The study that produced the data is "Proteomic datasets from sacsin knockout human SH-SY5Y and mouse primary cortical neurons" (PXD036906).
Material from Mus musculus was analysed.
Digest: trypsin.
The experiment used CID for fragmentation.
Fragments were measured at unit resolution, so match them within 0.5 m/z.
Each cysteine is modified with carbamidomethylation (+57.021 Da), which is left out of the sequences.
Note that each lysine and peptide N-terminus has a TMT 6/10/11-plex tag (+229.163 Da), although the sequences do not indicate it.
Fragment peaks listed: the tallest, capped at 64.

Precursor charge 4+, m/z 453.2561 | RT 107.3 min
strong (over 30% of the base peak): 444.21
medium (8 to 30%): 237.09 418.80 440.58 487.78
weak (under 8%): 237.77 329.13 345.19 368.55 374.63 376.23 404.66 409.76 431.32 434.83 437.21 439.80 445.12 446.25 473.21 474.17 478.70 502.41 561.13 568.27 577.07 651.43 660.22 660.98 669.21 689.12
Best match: IMNTFSVMPSPK, confident
Modifications: only the fixed ones; Precursor mass error: +1.0 ppm; Matched intensity: 74%; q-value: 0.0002; Residues whose order the peaks leave open: I1-T4, V7-M8, P9-S10, P11-K12
Labelled peaks: {"237.09": "y2 2+", "329.13": "y4 2+", "418.80": "b5 2+", "444.21": "y6 2+", "473.21": "y2", "478.70": "y7-H2O 2+", "487.78": "y7 2+", "561.13": "y8 2+", "689.12": "b4"}